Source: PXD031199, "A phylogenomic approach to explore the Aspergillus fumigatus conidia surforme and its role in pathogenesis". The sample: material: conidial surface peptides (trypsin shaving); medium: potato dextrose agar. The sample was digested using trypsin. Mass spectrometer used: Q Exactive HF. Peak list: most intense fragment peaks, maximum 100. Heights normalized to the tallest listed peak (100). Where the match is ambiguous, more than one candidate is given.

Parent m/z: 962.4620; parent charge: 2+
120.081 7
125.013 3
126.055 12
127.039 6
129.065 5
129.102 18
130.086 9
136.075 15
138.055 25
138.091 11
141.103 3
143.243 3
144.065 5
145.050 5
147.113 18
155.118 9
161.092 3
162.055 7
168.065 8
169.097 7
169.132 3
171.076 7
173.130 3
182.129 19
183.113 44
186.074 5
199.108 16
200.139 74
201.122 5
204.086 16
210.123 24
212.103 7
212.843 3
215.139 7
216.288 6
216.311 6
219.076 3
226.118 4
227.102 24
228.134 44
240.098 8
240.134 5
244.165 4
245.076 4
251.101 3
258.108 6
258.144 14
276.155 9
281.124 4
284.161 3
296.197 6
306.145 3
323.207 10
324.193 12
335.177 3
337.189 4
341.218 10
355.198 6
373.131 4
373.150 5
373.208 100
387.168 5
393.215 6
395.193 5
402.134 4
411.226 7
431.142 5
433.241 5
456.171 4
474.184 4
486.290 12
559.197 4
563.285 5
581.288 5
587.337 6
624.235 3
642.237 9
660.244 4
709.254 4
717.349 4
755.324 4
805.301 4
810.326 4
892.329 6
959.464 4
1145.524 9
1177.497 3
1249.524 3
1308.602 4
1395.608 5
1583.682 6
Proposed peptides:
* QVISTSYGEDEQTIPEK	almost certain
Modified residues: none | Chemical formula: C82H130N20O33 | Share of listed intensity explained: 62% | Cleavages seen: 11 of 16 | Specificity: one end was not made by the enzyme
Annotation: {"129.102": "y1-H2O", "130.086": "y1-NH3", "136.075": "Imm-Y", "147.113": "y1", "173.130": "internal IS-CO", "183.113": "internal IS-H2O", "199.108": "internal PE-CO", "200.139": "a2", "201.122": "internal IS", "210.123": "b2-H2O", "215.139": "internal TI", "227.102": "internal PE", "228.134": "b2", "240.098": "internal EQ-H2O", "245.076": "internal ED", "251.101": "internal SY", "258.108": "internal EQ", "258.144": "y2-H2O", "276.155": "y2", "323.207": "b3-H2O", "324.193": "b3-NH3", "341.218": "b3", "355.198": "y3-H2O", "373.208": "y3", "411.226": "b4-NH3", "431.142": "internal GEDE", "474.184": "internal DEQT", "486.290": "y4", "587.337": "y5", "959.464": "y8", "1145.524": "y10", "1308.602": "y11", "1395.608": "y12", "1583.682": "y14"}